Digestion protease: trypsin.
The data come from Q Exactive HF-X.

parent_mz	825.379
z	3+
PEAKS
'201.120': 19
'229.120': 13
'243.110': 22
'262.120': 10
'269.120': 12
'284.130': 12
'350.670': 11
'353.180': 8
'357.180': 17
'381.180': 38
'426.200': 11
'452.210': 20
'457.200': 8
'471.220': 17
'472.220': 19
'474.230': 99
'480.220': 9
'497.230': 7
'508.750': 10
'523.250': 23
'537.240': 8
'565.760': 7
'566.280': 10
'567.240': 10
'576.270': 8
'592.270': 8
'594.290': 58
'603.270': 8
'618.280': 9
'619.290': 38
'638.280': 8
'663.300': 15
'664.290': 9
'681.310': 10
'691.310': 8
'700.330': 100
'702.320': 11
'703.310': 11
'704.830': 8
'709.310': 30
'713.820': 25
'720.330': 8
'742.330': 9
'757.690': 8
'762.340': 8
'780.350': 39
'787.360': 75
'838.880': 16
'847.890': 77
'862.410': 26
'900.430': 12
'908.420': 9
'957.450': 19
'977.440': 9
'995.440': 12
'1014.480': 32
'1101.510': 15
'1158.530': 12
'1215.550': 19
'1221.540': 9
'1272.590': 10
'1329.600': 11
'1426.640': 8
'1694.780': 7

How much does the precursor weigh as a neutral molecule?
Applying (m/z − 1.00728) × 3 yields 2473.115 Da.

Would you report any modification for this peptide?
No, none to report.

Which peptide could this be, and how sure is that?
1. DAPPGEAAAPGGGPGGGGSGGLSPEPSDR	high

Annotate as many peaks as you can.
y4	474.230
y5	603.270
y6	700.330
y6^2	350.670
y7	787.360
y8	900.430
y9	957.450
y10	1014.480
y11	1101.510
y12	1158.530
y13	1215.550
y14	1272.590
y15	1329.600
y16	1426.640
y16^2	713.820
y17^2	742.330
y20	1694.780
y20^2	847.890
b4	381.180
b6	567.240
b7	638.280
b8	709.310
b9	780.350
y4-NH3	457.200
y16-H2O^2	704.830
y20-H2O^2	838.880
b8-H2O	691.310
b9-H2O	762.340
a4	353.180
internal-PGEAA	426.200
internal-PPGEA	452.210
internal-PGEAAA	497.230
internal-PPGEAA	523.250

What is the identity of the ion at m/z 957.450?
The identity of the m/z 957.450 peak is y9: the last 9 residues (GLSPEPSDR), charge 1+.

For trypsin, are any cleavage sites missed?
No missed sites.

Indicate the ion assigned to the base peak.
It is y6 at m/z 700.330: the last 6 residues (PEPSDR), charge 1+.